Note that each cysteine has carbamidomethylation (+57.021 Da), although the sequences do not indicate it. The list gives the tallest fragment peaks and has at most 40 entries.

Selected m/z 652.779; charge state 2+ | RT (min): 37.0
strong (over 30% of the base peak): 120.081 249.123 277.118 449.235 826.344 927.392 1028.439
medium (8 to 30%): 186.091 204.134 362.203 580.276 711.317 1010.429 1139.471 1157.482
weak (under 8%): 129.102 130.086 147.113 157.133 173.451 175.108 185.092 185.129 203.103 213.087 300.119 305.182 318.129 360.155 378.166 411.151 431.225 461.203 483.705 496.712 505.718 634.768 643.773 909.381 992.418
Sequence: FETTDMMSGTGK
Est. probability: 99%
Modified residues: none
Molecular formula: C53H85N13O21S2
Neutral mass: 1303.543 Da
Residues whose order the peaks leave open: none
Ions assigned:
147.113  y1+
204.134  y2+
305.182  y3+
362.203  y4+
449.235  y5+
580.276  y6+
711.317  y7+
826.344  y8+
927.392  y9+
1028.439  y10+
1157.482  y11+
277.118  b2+
378.166  b3+
129.102  y1-H2O+
130.086  y1-NH3+
431.225  y5-H2O+
909.381  y9-H2O+
1010.429  y10-H2O+
505.718  y10-H2O++
1139.471  y11-H2O+
360.155  b3-H2O+
461.203  b4-H2O+
249.123  a2+
643.773  p-H2O++
175.108  int TT-CO
185.092  int TT-H2O
203.103  int TT
300.119  int TTD-H2O
318.129  int TTD
120.081  imm(F)

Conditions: The study covers Sulfurospirillum multivorans and Sulfurospirillum cavolei NBRC 109482. Experimental condition: material: cells; extract: crude extract, short SDS gel cleanup. Digestion protease: trypsin. Run on Orbitrap Fusion, fragmented with HCD.